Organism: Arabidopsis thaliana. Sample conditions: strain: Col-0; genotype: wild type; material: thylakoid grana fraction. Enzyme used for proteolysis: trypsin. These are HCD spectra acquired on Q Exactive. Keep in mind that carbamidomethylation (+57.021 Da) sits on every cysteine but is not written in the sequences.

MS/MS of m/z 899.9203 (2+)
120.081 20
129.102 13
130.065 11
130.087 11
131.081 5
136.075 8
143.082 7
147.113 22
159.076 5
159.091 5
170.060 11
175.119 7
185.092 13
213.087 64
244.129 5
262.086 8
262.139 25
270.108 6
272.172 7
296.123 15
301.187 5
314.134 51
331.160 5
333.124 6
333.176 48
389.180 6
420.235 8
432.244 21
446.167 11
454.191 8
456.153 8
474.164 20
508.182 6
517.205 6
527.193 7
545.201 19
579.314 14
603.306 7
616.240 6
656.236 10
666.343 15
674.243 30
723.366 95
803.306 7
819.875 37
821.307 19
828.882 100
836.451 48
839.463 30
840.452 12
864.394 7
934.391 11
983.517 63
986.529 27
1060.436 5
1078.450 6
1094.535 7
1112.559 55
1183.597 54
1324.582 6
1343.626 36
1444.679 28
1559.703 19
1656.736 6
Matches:
1. AAPDTCAEFLGSFVADK (prob. 99%)
PTMs: only the fixed ones; Molecular formula: C79H119N19O27S; Theoretical neutral mass: 1797.8244 Da; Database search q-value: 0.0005; Precursor neutral mass: 1797.826 Da; Order not shown by the fragments: none
Peak labels: imm. F = 120.08, y1-H2O = 129.10, y1-NH3 = 130.09, b2 = 143.08, y1 = 147.11, internal PD-CO = 185.09, internal PD = 213.09, y2-H2O = 244.13, internal TC = 262.09, y2 = 262.14, internal PDT-H2O = 296.12, internal PDT = 314.13, internal TCA = 333.12, y3 = 333.18, y4 = 432.24, internal PDTC = 474.16, internal CAEF = 508.18, internal PDTCA = 545.20, y5 = 579.31, b6 = 616.24, y6 = 666.34, internal PDTCAE = 674.24, y7 = 723.37, y15-H2O 2+ = 819.88, y15 2+ = 828.88, y8 = 836.45, y16 2+ = 864.39, y9 = 983.52, y10 = 1112.56, y11 = 1183.60, y12 = 1343.63, y13 = 1444.68, y14 = 1559.70